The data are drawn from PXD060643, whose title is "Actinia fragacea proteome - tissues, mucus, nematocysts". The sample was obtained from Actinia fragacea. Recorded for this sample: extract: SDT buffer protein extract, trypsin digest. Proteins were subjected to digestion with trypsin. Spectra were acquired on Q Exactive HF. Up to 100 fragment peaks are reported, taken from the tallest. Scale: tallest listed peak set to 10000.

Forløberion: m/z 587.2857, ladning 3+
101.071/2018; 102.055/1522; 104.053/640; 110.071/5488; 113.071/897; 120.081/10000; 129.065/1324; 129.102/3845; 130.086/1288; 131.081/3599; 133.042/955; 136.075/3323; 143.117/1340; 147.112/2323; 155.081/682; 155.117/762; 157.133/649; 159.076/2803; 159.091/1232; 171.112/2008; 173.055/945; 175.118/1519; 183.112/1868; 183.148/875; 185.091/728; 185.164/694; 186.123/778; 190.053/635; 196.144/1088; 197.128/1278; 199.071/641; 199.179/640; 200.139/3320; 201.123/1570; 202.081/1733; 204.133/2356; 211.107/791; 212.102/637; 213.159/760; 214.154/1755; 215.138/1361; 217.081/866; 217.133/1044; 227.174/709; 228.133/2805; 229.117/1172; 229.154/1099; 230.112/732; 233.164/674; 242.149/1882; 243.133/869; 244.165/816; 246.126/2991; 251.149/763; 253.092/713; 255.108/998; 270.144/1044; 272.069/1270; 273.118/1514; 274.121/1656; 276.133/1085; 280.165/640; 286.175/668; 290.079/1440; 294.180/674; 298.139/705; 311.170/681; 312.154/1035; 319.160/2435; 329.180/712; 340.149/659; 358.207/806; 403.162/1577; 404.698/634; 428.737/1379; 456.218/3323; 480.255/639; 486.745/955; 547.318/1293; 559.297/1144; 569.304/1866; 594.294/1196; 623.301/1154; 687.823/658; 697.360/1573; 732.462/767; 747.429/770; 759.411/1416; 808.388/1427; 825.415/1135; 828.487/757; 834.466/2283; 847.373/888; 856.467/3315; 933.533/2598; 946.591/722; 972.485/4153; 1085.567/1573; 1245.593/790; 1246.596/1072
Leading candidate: ASNLEC[Carbamidomethyl]IFQQLHDGK
Assignment confidence: very strong
Next best: -
Elemental formula: C75H118N22O25S; Theoretical neutral mass: 1758.8359 Da; Intensity explained: 43%; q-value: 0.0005; From protein: LOW QUALITY PROTEIN: dynein beta chain, ciliary-like (LOC116291215, A0A6P8HER0); Location: 234-248; Neutral mass: 1758.835 Da; Order not fixed by the main ion series: A1-S2
Peak identities:
147.112 y1
204.133 y2
319.160 y3
456.218 y4
569.304 y5
697.360 y6
825.415 y7
972.485 y8
486.745 y8++
1085.567 y9
1245.593 y10
623.301 y10++
687.823 y11++
159.076 b2
273.118 b3
129.102 y1-H2O
130.086 y1-NH3
186.123 y2-H2O
808.388 y7-NH3
404.698 y7-NH3++
255.108 b3-H2O
131.081 a2
403.162 LEC[Carbamidomethyl] internal
101.071 Imm-Q
102.055 Imm-E
110.071 Imm-H
120.081 Imm-F
133.042 Imm-C(cam)
1246.596 y10 isotope